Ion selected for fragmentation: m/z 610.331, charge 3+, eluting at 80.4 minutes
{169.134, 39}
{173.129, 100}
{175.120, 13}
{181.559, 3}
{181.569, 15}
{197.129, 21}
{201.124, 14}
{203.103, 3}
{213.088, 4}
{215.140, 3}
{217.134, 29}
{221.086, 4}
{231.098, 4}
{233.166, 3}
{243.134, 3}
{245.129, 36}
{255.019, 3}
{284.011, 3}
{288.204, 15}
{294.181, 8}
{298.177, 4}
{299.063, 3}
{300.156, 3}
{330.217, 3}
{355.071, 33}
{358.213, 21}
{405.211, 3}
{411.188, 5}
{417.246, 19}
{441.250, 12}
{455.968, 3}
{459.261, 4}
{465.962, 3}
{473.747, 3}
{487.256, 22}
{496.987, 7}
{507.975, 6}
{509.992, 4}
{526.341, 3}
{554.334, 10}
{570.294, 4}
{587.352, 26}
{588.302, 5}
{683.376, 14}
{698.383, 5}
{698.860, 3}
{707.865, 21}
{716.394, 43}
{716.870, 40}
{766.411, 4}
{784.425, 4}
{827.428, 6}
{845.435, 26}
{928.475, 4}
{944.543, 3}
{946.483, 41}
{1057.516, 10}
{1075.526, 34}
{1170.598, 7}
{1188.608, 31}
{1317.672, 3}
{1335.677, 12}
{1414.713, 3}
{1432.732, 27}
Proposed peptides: {"SIPVPFLETEEK(+42.01)ELR": 0.99}
Calculated mass: 1827.9618 Da
Intensity explained: 86%
Cleavage: one end was not made by the enzyme
Residues whose order the peaks leave open: S1-I2
What each peak is:
- 169.134: internal-PV-CO
- 173.129: a2
- 175.120: y1
- 197.129: internal-PV
- 201.124: b2
- 203.103: internal-ET-CO
- 213.088: internal-ET-H2O
- 215.140: internal-LE-CO
- 217.134: internal-PF-CO
- 231.098: internal-ET
- 243.134: internal-LE
- 245.129: internal-PF
- 288.204: y2
- 294.181: y4++
- 298.177: b3
- 300.156: internal-EK(+42.01)
- 358.213: internal-PFL
- 417.246: y3
- 441.250: internal-PVPF
- 473.747: y7++
- 487.256: internal-PFLE
- 554.334: internal-PVPFL
- 587.352: y4
- 588.302: internal-PFLET
- 683.376: internal-PVPFLE
- 698.383: y5-H2O
- 707.865: y11-H2O++
- 716.394: y5
- 716.870: y11++
- 766.411: y12++
- 827.428: y6-H2O
- 845.435: y6
- 928.475: y7-H2O
- 946.483: y7
- 1057.516: y8-H2O
- 1075.526: y8
- 1170.598: y9-H2O
- 1188.608: y9
- 1317.672: y10-H2O
- 1335.677: y10
- 1414.713: y11-H2O
- 1432.732: y11

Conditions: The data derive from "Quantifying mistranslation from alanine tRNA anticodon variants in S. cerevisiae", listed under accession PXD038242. The sample was prepared from Saccharomyces cerevisiae. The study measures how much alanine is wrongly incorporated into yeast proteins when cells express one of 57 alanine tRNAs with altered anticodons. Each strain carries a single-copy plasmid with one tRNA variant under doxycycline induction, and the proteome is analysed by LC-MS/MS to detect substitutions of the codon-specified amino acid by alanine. Sample details: material: cells; medium: medium lacking leucine and uracil. Proteins were digested with trypsin. Measured on Orbitrap Eclipse (HCD).